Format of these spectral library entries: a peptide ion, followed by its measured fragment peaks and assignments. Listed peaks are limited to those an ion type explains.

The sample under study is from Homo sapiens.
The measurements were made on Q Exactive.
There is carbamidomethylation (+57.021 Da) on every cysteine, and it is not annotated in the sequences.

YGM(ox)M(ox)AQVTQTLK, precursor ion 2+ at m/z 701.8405
129.102 51 y1-H2O
130.086 25 y1-NH3
136.075 100 immonium Y
147.112 77 y1
221.092 39 b2
228.133 15 int. QV
230.112 17 int. TQ
260.197 44 y2
304.129 19 b3-CH4SO
361.245 48 y3
368.125 61 b3
489.301 19 y4
515.160 20 b4
588.304 28 y11-CH4SO^2
590.352 77 y5
591.793 26 y10^2
620.298 18 y11^2
669.835 60 p-CH4SO^2
689.413 69 y6
714.252 26 b6
800.457 17 y7-NH3
817.475 72 y7
888.511 93 y8
971.547 26 y9-CH4SO
1035.536 39 y9
Reliability: 99%

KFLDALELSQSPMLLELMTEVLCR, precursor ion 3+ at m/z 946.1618
335.148 42 y2
342.184 19 int. PML
448.231 31 y3
502.751 17 y8-NH3^2
547.300 43 y4
608.307 22 b11-NH3^2
676.335 65 y5
688.399 16 b6
777.390 76 y6
787.415 16 b14^2
800.407 25 b7-NH3
817.445 26 b7
908.428 94 y7
930.533 100 b8
1021.509 57 y8
1150.552 48 y9
1151.573 31 y9 M+1
1232.644 25 b11
1263.647 36 y10
1460.735 18 b13
1604.813 16 y13
Reliability: 99%

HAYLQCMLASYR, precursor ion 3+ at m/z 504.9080
110.071 24 immonium H
133.043 46 immonium C(cam)
136.076 10 immonium Y
158.092 8 y1-NH3
175.119 28 y1
181.108 5 a2
209.103 32 b2
223.107 5 int. SY-CO
251.102 3 int. SY
264.083 3 int. CM-CO
292.078 3 int. CM
307.157 19 b5^2
321.155 11 y2-NH3
338.180 4 y2
354.155 12 b3-H2O
372.165 35 b3
387.172 18 b6^2
408.187 5 y3-NH3
425.213 30 y3
457.256 5 a4
478.241 4 y4-H2O
479.226 5 y4-NH3
485.250 40 b4
496.250 100 y4
592.306 3 y5-NH3
609.334 96 y5
613.307 39 b5
740.374 32 y6
745.347 5 a6
756.309 5 b6-NH3
773.337 30 b6
876.376 4 a7
900.403 20 y7
904.377 12 b7
Reliability: 99%